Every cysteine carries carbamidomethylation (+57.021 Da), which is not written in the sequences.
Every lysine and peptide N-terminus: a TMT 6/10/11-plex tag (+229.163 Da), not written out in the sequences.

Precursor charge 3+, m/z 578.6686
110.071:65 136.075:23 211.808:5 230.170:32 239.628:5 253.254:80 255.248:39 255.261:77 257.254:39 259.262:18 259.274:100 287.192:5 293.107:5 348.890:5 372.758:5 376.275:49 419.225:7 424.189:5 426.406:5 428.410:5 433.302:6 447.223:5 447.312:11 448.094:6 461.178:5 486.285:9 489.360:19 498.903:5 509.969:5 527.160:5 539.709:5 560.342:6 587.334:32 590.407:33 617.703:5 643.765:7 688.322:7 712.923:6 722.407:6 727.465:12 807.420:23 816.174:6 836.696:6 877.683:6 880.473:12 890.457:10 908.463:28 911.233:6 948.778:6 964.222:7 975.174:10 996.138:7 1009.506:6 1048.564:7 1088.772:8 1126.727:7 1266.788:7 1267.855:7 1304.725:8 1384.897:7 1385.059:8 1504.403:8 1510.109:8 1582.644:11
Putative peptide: AQGTYGTVHTIK 0.99
Molecular formula: C72[13C]8H130N18[15N]2O22
Intensity explained: 36%
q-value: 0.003
Peak labels: {"110.071": "imm(H)", "136.075": "imm(Y)", "230.170": "whole tag", "287.192": "y3-NH3²⁺", "376.275": "y1", "486.285": "b3", "489.360": "y2", "587.334": "b4", "590.407": "y3", "727.465": "y4", "807.420": "b6", "880.473": "a7", "890.457": "b7-H2O", "908.463": "b7"}

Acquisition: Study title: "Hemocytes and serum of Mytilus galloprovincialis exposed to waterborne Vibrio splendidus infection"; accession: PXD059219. The sample is from Mytilus galloprovincialis. Hemolymph pools centrifuged into hemocytes and serum; urea/thiourea/CHAPS lysis, acetone precipitation, TCEP/IAA, trypsin digestion; TMT-10plex labelling (5 control, 5 infected), high-pH reversed-phase fractionation into 8 fractions; nanoLC-MS/MS on LTQ-Orbitrap Elite. Sample conditions: run type: fraction series; material: hemocytes; tmt mix: 5 control and 5 Vibrio splendidus infected pools; fraction: high pH fraction 6. The protease here was trypsin. The experiment used LTQ Orbitrap Elite as its mass spectrometer.